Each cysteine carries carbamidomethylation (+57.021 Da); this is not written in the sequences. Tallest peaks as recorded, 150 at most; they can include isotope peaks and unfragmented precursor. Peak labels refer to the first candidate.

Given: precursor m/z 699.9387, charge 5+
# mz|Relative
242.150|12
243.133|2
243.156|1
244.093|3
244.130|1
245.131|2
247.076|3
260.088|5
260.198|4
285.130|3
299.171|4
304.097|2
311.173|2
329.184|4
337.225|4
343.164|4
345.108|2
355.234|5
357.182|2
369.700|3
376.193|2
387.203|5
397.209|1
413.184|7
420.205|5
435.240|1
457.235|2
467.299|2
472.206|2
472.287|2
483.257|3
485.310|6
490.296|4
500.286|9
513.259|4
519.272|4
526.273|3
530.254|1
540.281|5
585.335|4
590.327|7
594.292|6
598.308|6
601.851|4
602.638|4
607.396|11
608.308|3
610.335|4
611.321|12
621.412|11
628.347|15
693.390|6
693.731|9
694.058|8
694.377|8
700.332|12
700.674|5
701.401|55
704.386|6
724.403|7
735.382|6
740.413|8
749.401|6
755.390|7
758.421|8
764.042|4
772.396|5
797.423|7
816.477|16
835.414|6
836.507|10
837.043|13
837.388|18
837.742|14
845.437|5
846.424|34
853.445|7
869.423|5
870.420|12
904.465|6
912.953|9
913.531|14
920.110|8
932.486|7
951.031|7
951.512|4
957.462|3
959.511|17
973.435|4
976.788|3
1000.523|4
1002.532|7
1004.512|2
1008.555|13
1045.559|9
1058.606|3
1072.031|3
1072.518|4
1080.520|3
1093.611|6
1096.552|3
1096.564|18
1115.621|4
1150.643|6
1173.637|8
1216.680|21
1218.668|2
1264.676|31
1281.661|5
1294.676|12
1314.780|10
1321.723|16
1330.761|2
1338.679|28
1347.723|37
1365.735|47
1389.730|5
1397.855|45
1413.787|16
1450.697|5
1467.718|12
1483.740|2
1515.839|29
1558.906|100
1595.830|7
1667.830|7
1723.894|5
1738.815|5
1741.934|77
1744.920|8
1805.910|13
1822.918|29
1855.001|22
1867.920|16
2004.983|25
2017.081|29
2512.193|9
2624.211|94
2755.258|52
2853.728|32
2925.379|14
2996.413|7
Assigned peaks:
420.21 y3+
519.27 y4+
846.42 y7+
959.51 y8+
1096.56 y9+
1281.66 y11+
1338.68 y12+
1467.72 y13+
1667.83 y15+
1867.92 y17+
2004.98 y18+
2624.21 y23+
2755.26 y24+
2925.38 y26+
2996.41 y27+
387.20 b3+
500.29 b4+
628.35 b6+
540.28 y9-NH3++
1450.70 y13-NH3+
483.26 b4-NH3+
610.34 b6-H2O+
611.32 b6-NH3+
724.40 b7-NH3+
870.42 b15-H2O++
472.29 a4+
242.15 LAG internal
244.09 EGG internal
299.17 NLA internal
304.10 MDG internal
311.17 TNL-H2O internal
329.18 TNL internal
355.23 LAGL internal
357.18 IEGG internal
243.16 LAG internal iso1
Top candidate: K[+43.0058]TNLAGLMDGYFHHEASIEGGQHLNVNVMNR (strong)
Modified residues: carbamylation on K1
Chemical formula: C149H231N47O47S2
Calculated monoisotopic mass: 3494.6572 Da
Precursor mass error: -0.0 ppm
Measured neutral mass: 3494.657 Da

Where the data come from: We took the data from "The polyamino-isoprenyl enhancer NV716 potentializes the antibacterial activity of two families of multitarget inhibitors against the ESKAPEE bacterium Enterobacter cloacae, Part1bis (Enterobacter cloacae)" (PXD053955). The sample material stems from Enterobacter cloacae. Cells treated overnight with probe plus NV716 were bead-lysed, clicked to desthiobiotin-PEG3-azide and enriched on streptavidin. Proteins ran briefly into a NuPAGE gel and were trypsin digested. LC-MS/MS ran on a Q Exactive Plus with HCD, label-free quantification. Sample conditions: strain: ATCC 23355; material: cell lysate; extract: streptavidin enrichment of click-labelled proteins. Digest: trypsin. Acquisition instrument: Q Exactive Plus. Fragment m/z values are singly charged equivalents where a charge could be assigned, and as recorded otherwise.